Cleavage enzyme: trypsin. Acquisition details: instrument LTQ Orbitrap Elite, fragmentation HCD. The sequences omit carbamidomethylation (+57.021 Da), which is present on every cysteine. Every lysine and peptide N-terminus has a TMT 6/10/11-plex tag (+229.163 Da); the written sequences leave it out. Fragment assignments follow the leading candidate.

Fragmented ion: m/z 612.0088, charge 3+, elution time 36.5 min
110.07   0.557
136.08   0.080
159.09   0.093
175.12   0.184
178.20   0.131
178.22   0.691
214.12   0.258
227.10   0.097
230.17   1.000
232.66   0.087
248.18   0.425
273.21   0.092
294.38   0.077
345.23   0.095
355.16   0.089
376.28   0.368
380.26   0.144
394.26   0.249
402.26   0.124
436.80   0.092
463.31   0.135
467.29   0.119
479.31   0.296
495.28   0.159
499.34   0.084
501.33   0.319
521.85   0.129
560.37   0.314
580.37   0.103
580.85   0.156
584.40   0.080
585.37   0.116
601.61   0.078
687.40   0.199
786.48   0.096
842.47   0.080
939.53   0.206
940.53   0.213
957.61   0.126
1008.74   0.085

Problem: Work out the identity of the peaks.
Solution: 376.28 -> y1 | 463.31 -> y2 | 560.37 -> y3 | 402.26 -> b2 | 501.33 -> b3 | 687.40 -> b4 | 786.48 -> b5 | 159.09 -> immonium W | 230.17 -> cleaved tag

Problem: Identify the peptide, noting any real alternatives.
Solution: TAVWVSGSQEPSK
Confidence in the match: 0.99

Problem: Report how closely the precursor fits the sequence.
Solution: The expected m/z is 612.0085, making the error +0.4 ppm.

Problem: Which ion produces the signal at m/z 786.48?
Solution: The identity of the m/z 786.48 peak is b5: the first 5 residues (TAVWV), charge 1+.

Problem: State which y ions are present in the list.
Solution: y1, y2 and y3.

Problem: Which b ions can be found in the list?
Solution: b2, b3, b4 and b5.